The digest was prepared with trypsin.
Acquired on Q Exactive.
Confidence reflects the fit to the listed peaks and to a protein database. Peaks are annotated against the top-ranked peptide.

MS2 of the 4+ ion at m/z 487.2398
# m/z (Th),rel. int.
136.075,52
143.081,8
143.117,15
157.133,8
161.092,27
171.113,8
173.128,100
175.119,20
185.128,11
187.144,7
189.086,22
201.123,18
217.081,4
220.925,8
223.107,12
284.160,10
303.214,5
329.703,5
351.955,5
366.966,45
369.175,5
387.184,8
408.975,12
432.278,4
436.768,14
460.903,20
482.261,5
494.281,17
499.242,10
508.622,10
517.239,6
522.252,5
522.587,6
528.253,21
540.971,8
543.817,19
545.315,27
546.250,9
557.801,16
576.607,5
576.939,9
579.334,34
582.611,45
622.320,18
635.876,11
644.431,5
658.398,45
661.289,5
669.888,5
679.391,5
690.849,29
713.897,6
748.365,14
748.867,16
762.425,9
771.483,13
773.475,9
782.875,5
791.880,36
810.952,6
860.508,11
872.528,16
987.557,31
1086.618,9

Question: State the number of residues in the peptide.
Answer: The peptide has 16 residues.

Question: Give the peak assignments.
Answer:
175.119 y1 +R
661.289 y5
557.801 y9^2
622.320 y10^2 +E
690.849 y11^2 +H
460.903 y11^3
748.365 y12^2 +D
499.242 y12^3
791.880 y13^2 +S
528.253 y13^3
582.611 y14^3 +Y
201.123 b2 +SL
782.875 y13-H2O^2
173.128 a2
157.133 internal AL-CO
185.128 internal AL
136.075 immonium Y
748.867 y12^2 13C

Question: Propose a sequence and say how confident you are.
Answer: SLYSDHELRALDENQR (confident, 99%)

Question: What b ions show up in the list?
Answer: b2.

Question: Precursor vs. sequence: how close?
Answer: Using the theoretical m/z of 487.2395, one obtains an error of +0.6 ppm.